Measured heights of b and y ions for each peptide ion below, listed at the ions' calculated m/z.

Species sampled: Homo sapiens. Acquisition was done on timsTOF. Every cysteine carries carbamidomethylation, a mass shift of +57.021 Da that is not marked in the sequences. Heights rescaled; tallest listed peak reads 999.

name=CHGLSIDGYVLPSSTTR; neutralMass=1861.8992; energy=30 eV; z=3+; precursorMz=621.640
m/z	rel_int	Annotation
1003.430	999	b9
324.669	979	y6(2+)
761.415	834	y7
381.211	805	y7(2+)
840.367	757	b8
1102.499	553	b10
648.331	534	y6
551.278	359	y5

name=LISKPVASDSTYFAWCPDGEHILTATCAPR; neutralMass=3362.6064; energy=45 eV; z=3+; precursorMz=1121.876
m/z	rel_int	Annotation
776.372	999	y7
889.456	831	y8
442.302	637	b4
942.430	619	y16(2+)
913.943	504	b16(2+)
1183.538	477	y20(2+)
709.461	416	b7
638.424	310	b6
1002.540	195	y9
1461.663	88	y26(2+)
1113.015	80	b20(2+)

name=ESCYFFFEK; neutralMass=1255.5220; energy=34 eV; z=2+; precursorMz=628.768
m/z	rel_int	Annotation
570.292	999	y4
717.361	756	y5
423.224	474	y3
880.424	429	y6
276.155	263	y2
1127.487	218	y8
377.113	166	b3
1040.455	64	y7

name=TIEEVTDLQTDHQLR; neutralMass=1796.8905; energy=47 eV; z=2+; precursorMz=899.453
m/z	rel_int	Annotation
897.454	999	y7
1010.538	851	y8
553.320	808	y4
1226.612	799	y10
572.293	756	b5
769.395	747	y6
288.203	599	y2
1125.565	539	y9
901.451	504	b8
344.182	469	b3
788.367	339	b7
668.347	235	y5
473.224	209	b4

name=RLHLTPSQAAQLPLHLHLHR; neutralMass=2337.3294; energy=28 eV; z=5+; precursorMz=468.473
m/z	rel_int	Annotation
621.383	999	b5
407.251	758	b3
675.405	719	y5
467.267	668	b8(2+)
1022.601	662	y8
406.736	578	y6(2+)
311.195	561	b5(2+)
502.785	556	b9(2+)
859.484	556	y15(2+)
511.804	528	y8(2+)
805.468	522	b7
403.238	466	b7(2+)
359.722	455	b6(2+)
520.335	421	b4
703.412	404	y12(2+)
812.464	320	y6
562.321	298	y4
933.526	281	b8
925.548	230	y7
425.262	191	y3
312.178	163	y2
1004.564	163	b9
1203.659	118	b11

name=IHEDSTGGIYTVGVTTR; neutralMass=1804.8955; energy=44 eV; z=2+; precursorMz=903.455
m/z	rel_int	Annotation
740.321	999	b7
251.150	941	b2
377.214	931	y3
683.299	834	b6
380.193	757	b3
533.304	640	y5
1224.658	640	y12
910.427	611	b9
733.420	582	y7
1330.627	572	b13
896.484	553	y8
632.373	485	y6
582.252	466	b5
1555.760	388	y15
495.220	349	b4
1066.589	330	y10
1311.690	320	y13
797.342	223	b8
1123.611	223	y11
476.283	116	y4

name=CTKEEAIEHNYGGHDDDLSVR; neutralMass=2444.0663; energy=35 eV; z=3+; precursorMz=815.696
m/z	rel_int	Annotation
1092.501	999	y19(2+)
474.303	942	y4
863.893	851	y15(2+)
963.932	840	y17(2+)
519.223	647	b4
688.301	636	b11(2+)
1028.454	511	y18(2+)
1070.486	477	y10
819.384	386	y7
1233.549	318	y11